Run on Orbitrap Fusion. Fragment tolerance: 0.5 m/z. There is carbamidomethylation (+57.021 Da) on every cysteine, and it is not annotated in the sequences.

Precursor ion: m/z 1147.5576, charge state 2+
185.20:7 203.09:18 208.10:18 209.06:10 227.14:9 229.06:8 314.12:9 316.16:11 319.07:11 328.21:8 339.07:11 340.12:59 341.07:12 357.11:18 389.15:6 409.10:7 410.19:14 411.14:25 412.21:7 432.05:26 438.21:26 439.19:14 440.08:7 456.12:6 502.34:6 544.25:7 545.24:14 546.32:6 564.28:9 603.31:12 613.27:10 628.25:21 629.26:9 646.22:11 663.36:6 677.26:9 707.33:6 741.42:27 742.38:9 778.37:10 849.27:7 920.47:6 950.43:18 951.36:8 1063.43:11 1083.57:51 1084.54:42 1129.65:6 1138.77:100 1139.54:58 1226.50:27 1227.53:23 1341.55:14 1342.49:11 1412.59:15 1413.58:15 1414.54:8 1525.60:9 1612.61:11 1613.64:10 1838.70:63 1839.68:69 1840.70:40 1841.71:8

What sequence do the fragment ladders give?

The precursor's neutral mass is 2293.101 Da, given m/z 1147.5576 and charge 2+.

Reading from the C-terminal end, the y series starts at water plus a proton (19.018):
y(n) 185.20: +166.18 = a gap (residues unknown)
y(n) 316.16: +130.96 = M
y(n) 544.25: +228.09 = perhaps D + L/I, or E + V, or M + P, or N + N (order unknown)
y(n) 707.33: +163.08 = Y
y(n) 778.37: +71.04 = A
y(n) 849.27: +70.90 = A
y(n) 950.43: +101.16 = T
y(n) 1063.43: +113.00 = L/I
y(n) 1226.50: +163.07 = Y
y(n) 1341.55: +115.05 = D
y(n) 1412.59: +71.04 = A
y(n) 1525.60: +113.01 = L/I
y(n) 1612.61: +87.01 = S
y(n) 1838.70: +226.09 = perhaps E + P, or L/I + L/I (order unknown)
Remainder from the last y ion to MH+: 455.41 = a gap (residues unknown)

In the b series, reading runs from the N-terminus and begins at a proton (1.007):
b(n) 357.11: +356.10 = a gap (residues unknown)
b(n) 456.12: +99.01 = V

These steps get as far as [356.10 Da]V[226.09 Da]SLADYLTAAY[228.09 Da]M[166.18 Da], leaving the gaps open. I and L are not distinguished.

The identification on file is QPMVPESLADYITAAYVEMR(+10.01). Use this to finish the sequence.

356.10: QPM, 356.152 by calculation
226.09: PE, 226.095 by calculation
228.09: VE, 228.111 by calculation
166.18: R(+10.01), 166.109 by calculation
Whole peptide: calculated 2293.100 Da, measured 2293.101.

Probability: 99%
Peak annotations: y1 = 185.20, b2-H2O = 208.10, y2 = 316.16, b3-H2O = 339.07, b3-NH3 = 340.12, b3 = 357.11, b4-H2O = 438.21, b4 = 456.12, y4 = 544.25, y5 = 707.33, a7 = 741.42, y6 = 778.37, y7 = 849.27, y8 = 950.43, y8 isotope = 951.36, y9 = 1063.43, y19 2+ = 1083.57, precursor-H2O 2+ = 1138.77, y10 = 1226.50, y10 isotope = 1227.53, y11 = 1341.55, y11 isotope = 1342.49, y12 = 1412.59, y12 isotope = 1413.58, y13 = 1525.60, y14 = 1612.61, y14 isotope = 1613.64, y16 = 1838.70, y16 isotope = 1839.68